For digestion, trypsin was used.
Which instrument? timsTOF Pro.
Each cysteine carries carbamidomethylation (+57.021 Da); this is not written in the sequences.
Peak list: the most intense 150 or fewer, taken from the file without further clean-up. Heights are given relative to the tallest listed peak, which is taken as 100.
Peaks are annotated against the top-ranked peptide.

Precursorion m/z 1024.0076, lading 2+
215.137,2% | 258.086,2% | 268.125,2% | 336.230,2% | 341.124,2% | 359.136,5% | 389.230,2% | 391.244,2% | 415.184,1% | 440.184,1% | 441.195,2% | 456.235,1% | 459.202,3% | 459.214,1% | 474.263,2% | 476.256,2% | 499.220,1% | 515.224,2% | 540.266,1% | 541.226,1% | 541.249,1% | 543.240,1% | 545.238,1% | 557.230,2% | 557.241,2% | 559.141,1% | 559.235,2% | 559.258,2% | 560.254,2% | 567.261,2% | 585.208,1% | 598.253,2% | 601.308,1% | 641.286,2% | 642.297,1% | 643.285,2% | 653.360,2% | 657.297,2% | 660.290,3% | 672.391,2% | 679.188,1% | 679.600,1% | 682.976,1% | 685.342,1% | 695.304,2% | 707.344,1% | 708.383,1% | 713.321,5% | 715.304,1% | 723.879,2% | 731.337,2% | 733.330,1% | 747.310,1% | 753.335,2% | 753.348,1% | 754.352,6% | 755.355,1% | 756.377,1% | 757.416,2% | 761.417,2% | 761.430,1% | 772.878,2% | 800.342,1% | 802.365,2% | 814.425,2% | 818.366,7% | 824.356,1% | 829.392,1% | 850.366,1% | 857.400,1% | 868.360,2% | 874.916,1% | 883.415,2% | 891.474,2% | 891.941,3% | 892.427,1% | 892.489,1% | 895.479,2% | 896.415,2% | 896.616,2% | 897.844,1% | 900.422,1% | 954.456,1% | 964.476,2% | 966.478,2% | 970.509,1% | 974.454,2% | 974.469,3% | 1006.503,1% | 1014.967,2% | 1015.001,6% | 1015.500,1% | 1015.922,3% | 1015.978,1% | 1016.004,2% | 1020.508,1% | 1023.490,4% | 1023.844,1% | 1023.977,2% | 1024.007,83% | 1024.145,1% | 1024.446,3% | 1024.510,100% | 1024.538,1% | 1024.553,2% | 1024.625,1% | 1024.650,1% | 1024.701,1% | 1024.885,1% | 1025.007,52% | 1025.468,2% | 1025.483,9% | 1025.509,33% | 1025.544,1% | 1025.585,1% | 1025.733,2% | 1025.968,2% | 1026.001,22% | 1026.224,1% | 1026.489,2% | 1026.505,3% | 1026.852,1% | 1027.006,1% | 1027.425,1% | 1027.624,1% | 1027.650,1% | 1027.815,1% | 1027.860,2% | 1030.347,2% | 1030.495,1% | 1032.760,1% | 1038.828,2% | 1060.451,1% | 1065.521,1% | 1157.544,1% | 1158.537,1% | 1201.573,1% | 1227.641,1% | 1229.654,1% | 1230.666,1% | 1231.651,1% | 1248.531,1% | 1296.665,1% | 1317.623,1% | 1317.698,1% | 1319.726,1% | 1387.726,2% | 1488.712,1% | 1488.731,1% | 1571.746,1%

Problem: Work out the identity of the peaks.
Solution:
* 1024.510 = parent++ isotope
* 1024.007 = parent++
* 818.366 = b8
* 1015.001 = parent-H2O++
* 359.136 = b3
* 713.321 = b7-H2O
* 660.290 = b6
* 389.230 = y3
* 731.337 = b7
* 341.124 = b3-H2O
* 966.478 = y18-H2O++
* 895.479 = y17++
* 258.086 = b2
* 1387.726 = y13
* 1016.004 = parent-H2O++ 2nd isotope
* 559.258 = b5
* 672.391 = y6-H2O
* 1015.500 = parent-H2O++ isotope
* 800.342 = b8-H2O
* 1158.537 = b11 isotope
* 1157.544 = b11
* 761.430 = y7
* 1571.746 = b15
* 540.266 = internal PLEEA
* 1230.666 = y11 isotope
* 541.249 = b5-H2O
* 1229.654 = y11

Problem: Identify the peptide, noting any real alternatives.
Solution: PCTVTTASPLEEATLSELK (99%)

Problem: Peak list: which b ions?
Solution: b2, b3, b5, b6, b7, b8, b11 and b15.

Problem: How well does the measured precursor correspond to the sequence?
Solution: Since the calculated m/z is 1024.0168, the error works out to -9.0 ppm.